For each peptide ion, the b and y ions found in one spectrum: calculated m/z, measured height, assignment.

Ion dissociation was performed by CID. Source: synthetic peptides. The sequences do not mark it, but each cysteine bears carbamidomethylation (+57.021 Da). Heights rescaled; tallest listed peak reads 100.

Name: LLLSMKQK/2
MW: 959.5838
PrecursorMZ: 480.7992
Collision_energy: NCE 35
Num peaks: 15
147.113 2 y1
227.175 34 b2
275.171 4 y2
340.259 5 b3
367.715 48 y6^2
403.266 5 y3
424.257 25 y7^2
427.292 5 b4
534.307 10 y4
558.332 4 b5
621.339 49 y5
686.427 5 b6
734.423 100 y6
814.486 7 b7
847.507 4 y7

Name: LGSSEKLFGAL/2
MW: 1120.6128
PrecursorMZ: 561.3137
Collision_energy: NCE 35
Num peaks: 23
171.113 8 b2
203.139 11 y2
258.145 11 b3
260.160 21 y3
345.177 5 b4
389.229 8 y7^2
407.229 37 y4
460.248 5 b9^2
474.219 34 b5
476.261 24 y9^2
495.766 100 b10^2
504.772 16 y10^2
520.313 11 y5
602.314 13 b6
648.408 32 y6
715.398 47 b7
777.451 26 y7
862.467 87 b8
864.483 26 y8
919.488 26 b9
951.515 34 y9
990.525 63 b10
1008.536 18 y10

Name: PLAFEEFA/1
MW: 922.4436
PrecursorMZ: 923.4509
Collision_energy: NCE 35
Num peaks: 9
282.181 3 b3
429.250 8 b4
495.209 2 y4
558.292 28 b5
642.277 11 y5
687.335 67 b6
713.314 6 y6
826.398 2 y7
834.403 100 b7

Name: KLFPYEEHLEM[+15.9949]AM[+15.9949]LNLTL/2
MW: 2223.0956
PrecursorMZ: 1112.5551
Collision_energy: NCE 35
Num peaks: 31
389.255 4 b3
573.361 1 y5
649.371 2 b5
720.396 2 y6
752.861 3 b12^2
778.413 7 b6
791.433 2 y7
826.378 10 b13^2
869.905 3 y14^2
882.920 15 b14^2
907.456 14 b7
918.431 4 y15^2
938.469 3 y8
939.942 43 b15^2
991.966 3 y16^2
996.484 100 b16^2
1044.515 9 b8
1047.008 80 b17^2
1048.508 21 y17^2
1067.511 4 y9
1157.599 14 b9
1180.595 2 y10
1286.642 11 b10
1317.654 4 y11
1433.677 6 b11
1446.697 3 y12
1504.714 6 b12
1575.739 1 y13
1651.750 5 b13
1764.833 3 b14
1835.855 6 y15

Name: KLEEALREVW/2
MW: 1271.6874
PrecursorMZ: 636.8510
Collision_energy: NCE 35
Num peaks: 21
205.097 33 y1
242.186 9 b2
371.229 9 b3
420.751 3 b7^2
433.208 6 y3
451.740 3 y7^2
485.272 24 b8^2
500.271 9 b4
534.806 100 b9^2
571.309 18 b5
572.803 6 y9^2
589.309 15 y4
684.393 6 b6
702.393 6 y5
773.430 18 y6
840.494 48 b7
902.473 21 y7
969.536 24 b8
1031.516 36 y8
1068.605 21 b9
1144.600 39 y9

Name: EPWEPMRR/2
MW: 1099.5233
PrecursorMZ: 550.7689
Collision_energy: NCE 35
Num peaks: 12
175.119 5 y1
280.160 5 y4^2
344.682 2 y5^2
413.182 3 b3
437.721 8 y6^2
462.261 2 y3
463.713 3 b7^2
486.248 72 y7^2
542.225 100 b4
559.313 8 y4
688.356 3 y5
926.419 5 b7

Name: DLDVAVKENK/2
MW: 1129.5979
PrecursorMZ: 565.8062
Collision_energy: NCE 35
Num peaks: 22
229.118 10 b2
261.156 10 y2
309.184 3 y5^2
344.145 31 b3
344.703 4 y6^2
371.211 3 b7^2
390.198 6 y3
394.237 13 y7^2
443.214 18 b4
451.751 25 y8^2
492.753 13 b9^2
508.293 100 y9^2
514.251 15 b5
518.293 19 y4
613.319 9 b6
617.362 16 y5
688.399 44 y6
741.414 9 b7
787.467 15 y7
870.457 16 b8
902.494 16 y8
984.500 3 b9

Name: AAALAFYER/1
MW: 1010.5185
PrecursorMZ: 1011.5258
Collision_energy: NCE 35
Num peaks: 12
304.162 3 y2
327.203 29 b4
398.240 43 b5
467.225 31 y3
545.308 100 b6
614.293 66 y4
685.330 90 y5
708.372 45 b7
798.414 55 y6
837.414 48 b8
869.452 65 y7
940.489 30 y8

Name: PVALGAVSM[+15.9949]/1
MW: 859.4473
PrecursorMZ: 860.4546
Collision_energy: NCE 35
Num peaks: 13
253.085 4 y2
268.166 5 b3
352.154 2 y3
381.250 6 b4
423.191 2 y4
438.271 6 b5
480.212 10 y5
509.308 57 b6
593.296 24 y6
608.377 100 b7
664.333 20 y7
695.409 47 b8
763.402 1 y8

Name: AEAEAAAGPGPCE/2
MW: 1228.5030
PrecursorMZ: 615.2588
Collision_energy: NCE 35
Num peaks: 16
201.087 4 b2
272.124 18 b3
308.091 6 y2
401.167 18 b4
405.144 22 y3
462.165 21 y4
472.204 31 b5
543.241 93 b6
559.218 26 y5
671.299 18 b8
687.277 100 y7
758.314 55 y8
825.374 3 b10
829.351 36 y9
958.393 7 y10
1082.457 7 b12

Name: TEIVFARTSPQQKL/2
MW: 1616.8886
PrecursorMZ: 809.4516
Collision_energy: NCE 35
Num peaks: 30
231.098 5 b2
260.197 5 y2
344.182 17 b3
388.255 4 y3
443.250 7 b4
479.277 1 y8^2
516.314 1 y4
588.330 9 y10^2
590.318 13 b5
613.367 45 y5
615.828 3 b11^2
637.864 18 y11^2
661.356 4 b6
679.857 10 b12^2
694.406 53 y12^2
700.399 11 y6
743.904 19 b13^2
758.928 3 y13^2
801.446 16 y7
817.457 15 b7
918.504 18 b8
957.548 15 y8
1005.536 100 b9
1028.585 26 y9
1102.589 2 b10
1175.653 36 y10
1230.648 36 b11
1274.722 16 y11
1358.706 40 b12
1387.806 3 y12

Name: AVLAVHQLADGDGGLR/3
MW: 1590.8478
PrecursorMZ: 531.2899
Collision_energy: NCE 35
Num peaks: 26
171.113 6 b2
284.197 4 b3
288.203 2 y2
345.224 5 y3
355.234 5 b4
380.683 4 y8^2
402.246 20 y4
416.756 12 b8^2
452.274 30 b9^2
454.302 3 b5
501.254 1 y10^2
509.788 17 b10^2
517.273 7 y5
569.784 4 y11^2
574.294 12 y6
595.812 9 b12^2
619.318 10 y12^2
624.323 2 b13^2
654.836 24 y13^2
689.321 22 y7
711.378 100 y14^2
719.420 2 b7
760.358 8 y8
760.913 3 y15^2
832.504 4 b8
903.541 4 b9

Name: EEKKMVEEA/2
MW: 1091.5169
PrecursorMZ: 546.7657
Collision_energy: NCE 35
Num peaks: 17
219.098 3 y2
258.145 2 b4^2
259.092 1 b2
353.676 2 y6^2
373.199 1 b6^2
387.187 20 b3
417.723 7 y7^2
437.721 5 b7^2
447.209 4 y4
482.244 4 y8^2
502.242 100 b8^2
515.282 28 b4
578.249 2 y5
706.344 21 y6
834.439 2 y7
874.434 5 b7
1003.477 1 b8